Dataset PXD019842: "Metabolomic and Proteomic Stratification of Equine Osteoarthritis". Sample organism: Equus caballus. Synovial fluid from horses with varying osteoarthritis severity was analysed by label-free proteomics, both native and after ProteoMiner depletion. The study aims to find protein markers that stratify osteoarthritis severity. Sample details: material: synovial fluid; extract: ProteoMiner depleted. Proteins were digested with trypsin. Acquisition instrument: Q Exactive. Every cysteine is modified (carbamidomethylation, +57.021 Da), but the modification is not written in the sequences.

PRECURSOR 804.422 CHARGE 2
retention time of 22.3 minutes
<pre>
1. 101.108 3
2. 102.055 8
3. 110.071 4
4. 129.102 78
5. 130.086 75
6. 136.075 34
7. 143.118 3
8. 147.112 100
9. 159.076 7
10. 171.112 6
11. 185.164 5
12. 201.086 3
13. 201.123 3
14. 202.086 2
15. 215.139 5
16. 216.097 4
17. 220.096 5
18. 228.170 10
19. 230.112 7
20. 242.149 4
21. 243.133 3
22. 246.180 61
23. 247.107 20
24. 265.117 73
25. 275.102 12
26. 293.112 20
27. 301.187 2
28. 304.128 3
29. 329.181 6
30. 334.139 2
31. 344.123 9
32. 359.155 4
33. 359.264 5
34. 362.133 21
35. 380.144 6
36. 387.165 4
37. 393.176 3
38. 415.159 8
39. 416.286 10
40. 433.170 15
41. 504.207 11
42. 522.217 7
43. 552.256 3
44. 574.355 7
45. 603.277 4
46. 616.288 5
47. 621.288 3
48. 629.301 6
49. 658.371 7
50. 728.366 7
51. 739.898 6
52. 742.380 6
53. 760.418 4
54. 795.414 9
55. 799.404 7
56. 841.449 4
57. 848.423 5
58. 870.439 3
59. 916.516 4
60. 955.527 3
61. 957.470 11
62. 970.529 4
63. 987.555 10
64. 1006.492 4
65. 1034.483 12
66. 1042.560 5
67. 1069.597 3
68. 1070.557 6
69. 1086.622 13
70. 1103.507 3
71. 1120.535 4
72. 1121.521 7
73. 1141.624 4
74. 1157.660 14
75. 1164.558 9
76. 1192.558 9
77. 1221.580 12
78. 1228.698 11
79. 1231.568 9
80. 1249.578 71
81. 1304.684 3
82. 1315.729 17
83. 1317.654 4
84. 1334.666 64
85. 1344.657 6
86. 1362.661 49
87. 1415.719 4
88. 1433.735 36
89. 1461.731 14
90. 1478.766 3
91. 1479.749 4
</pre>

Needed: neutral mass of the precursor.
The expression (m/z − 1.00728) × 2 evaluates to 1606.829 Da.

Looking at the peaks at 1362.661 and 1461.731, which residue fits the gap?
Gap of 99.070 observed, consistent with residue mass 99.068 for valine (V).

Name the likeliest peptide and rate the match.
EYSAAVARGESAGLVK
Estimated probability: 0.99

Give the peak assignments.
y(1): 147.112
y(1)-H2O: 129.102
y(1)-NH3: 130.086
a(2): 265.117
b(13): 1249.578
a(14): 1334.666
y(2): 246.180
b(14): 1362.661
a(15): 1433.735
imm(Y): 136.075
b(3)-H2O: 362.133
b(2): 293.112
y(14): 1315.729
b(4)-H2O: 433.170
b(15): 1461.731
y(12): 1157.660
y(11): 1086.622
b(10): 1034.483
a(13): 1221.580
b(2)-H2O: 275.102
b(5)-H2O: 504.207
y(13): 1228.698
y(2)-H2O: 228.170
y(4): 416.286
y(10): 987.555
a(12): 1164.558
b(13)-H2O: 1231.568
precursor-H2O(2+): 795.414
b(12): 1192.558
a(1): 102.055
y(14)(2+): 658.371
internal-SA: 159.076
b(11): 1121.521
b(5): 522.217
y(6): 574.355
internal-SAA: 230.112
b(3): 380.144
b(14)-H2O: 1344.657
internal-AV: 171.112
y(15)(2+): 739.898
internal-SAAV: 329.181
y(3): 359.264
b(8): 848.423
b(13)-H2O(2+): 616.288
b(6)-H2O: 603.277
y(10)-NH3: 970.529
y(8): 760.418
internal-SAG: 216.097
y(9): 916.516
internal-AAV: 242.149
a(10): 1006.492
imm(K): 101.108
internal-AV-CO: 143.118
y(11)-NH3: 1069.597
b(11)-H2O: 1103.507
internal-YSAA: 393.176
b(6): 621.288
b(11)-H2O(2+): 552.256

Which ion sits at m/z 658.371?
m/z 658.371, ion y(14)(2+), the last 14 residues (SAAVARGESAGLVK), charge 2+.

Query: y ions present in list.
y1, y2, y3, y4, y6, y8, y9, y10, y11, y12, y13, y14 and y15.

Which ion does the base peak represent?
m/z 147.112 is due to y(1), that is, the last residue (K), charge 1+.

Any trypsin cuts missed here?
The enzyme failed to cut after R8, giving a count of 1.